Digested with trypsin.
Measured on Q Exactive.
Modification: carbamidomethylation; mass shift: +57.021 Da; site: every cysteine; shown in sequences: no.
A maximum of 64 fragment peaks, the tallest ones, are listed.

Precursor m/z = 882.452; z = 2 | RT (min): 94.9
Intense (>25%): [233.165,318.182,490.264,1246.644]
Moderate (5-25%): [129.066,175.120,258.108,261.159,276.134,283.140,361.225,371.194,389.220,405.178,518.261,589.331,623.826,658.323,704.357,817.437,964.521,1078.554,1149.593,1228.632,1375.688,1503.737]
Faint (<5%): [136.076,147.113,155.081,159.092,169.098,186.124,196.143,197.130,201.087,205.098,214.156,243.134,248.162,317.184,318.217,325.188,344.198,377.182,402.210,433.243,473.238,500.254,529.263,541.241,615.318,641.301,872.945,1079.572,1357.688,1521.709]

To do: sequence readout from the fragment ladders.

The 2+ precursor ion, m/z 882.452, has neutral mass 1762.889 Da.

y ladder (C-terminus first), start = water + proton (19.018):
y1 147.113: +128.095 = K
y2 248.162: +101.049 = T
y 433.243: +185.081 = a gap that could be A + N, or G + Q
y 490.264: +57.021 = G
y 589.331: +99.067 = V
y 704.357: +115.026 = D
y 817.437: +113.080 = L/I
y 964.521: +147.084 = F
y 1078.554: +114.033 = N
y 1149.593: +71.039 = A
y 1246.644: +97.051 = P
y 1375.688: +129.044 = E
y 1503.737: +128.049 = a gap that could be Q, or A + G
Spacing between the final y ion and MH+: 260.16 = a gap that could be F + L/I

The b ions, taken from the N-terminus, build up from a proton (1.007):
b2 261.159: +260.152 = a gap that could be F + L/I
b3 318.182: +57.023 = G
b4 389.220: +71.038 = A
b5 518.261: +129.041 = E
b6 615.318: +97.057 = P

These steps get as far as [260.152]GAEPANFLDVG[185.081]TK, leaving the gaps open. Mass does not tell L from I, so L stands for either.

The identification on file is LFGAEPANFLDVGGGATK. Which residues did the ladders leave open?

- LF: calculated 260.152, observed 260.152
- GGA: calculated 185.080, observed 185.081
The whole peptide comes to 1762.889 Da, against 1762.889 measured.

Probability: 99%
Fragment ions: 129.066 = int GA, 147.113 = y1, 169.098 = int PA, 201.087 = int AE, 205.098 = int FG, 233.165 = a2, 248.162 = y2, 258.108 = int GAE, 261.159 = b2, 276.134 = int FGA, 283.140 = int PAN, 318.182 = b3, 361.225 = a4, 389.220 = b4, 405.178 = int FGAE, 433.243 = y5, 473.238 = y6-17, 490.264 = y6, 500.254 = b5-18, 518.261 = b5, 589.331 = y7, 615.318 = b6, 623.826 = y13^2+, 658.323 = int PANFLD, 704.357 = y8, 817.437 = y9, 964.521 = y10, 1078.554 = y11, 1149.593 = y12, 1228.632 = y13-18, 1246.644 = y13, 1357.688 = y14-18, 1375.688 = y14, 1503.737 = y16